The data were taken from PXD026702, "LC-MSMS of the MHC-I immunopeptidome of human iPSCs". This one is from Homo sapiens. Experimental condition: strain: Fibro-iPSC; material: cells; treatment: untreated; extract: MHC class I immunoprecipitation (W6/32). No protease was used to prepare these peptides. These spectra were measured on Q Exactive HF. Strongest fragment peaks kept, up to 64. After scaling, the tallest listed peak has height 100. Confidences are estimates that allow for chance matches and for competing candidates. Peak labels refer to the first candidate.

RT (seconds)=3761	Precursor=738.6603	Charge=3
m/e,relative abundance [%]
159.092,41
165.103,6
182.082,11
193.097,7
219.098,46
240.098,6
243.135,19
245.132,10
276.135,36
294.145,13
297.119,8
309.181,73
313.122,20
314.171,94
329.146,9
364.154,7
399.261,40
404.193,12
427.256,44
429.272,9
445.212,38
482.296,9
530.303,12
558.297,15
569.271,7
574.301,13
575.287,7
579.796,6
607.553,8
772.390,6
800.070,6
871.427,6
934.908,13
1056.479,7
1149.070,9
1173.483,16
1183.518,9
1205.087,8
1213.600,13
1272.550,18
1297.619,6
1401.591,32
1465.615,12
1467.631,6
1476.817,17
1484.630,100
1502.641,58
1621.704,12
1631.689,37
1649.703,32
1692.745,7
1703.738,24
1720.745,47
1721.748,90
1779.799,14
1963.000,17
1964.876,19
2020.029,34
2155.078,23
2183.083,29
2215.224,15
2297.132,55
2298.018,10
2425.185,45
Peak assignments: 219.098 (y2 +AE), 1173.483 (b10), 1272.550 (b11 +V), 1401.591 (b12 +E), 1502.641 (b13 +T), 1649.703 (b14 +F), 1720.745 (b15 +A), 329.146 (y3-H2O), 1467.631 (y13-H2O), 1484.630 (b13-H2O), 1631.689 (b14-H2O), 1621.704 (a14), 1692.745 (a15), 1721.748 (b15 M+1)
Putative peptide: PEEVHHGEEEVETFAFQAE
P(correct): 0.85
Intensity explained: 34%
Cleavages seen: 7 of 18
Neutral mass: 2212.959 Da
Order not shown by the fragments: P1-E10, F16-Q17, A18-E19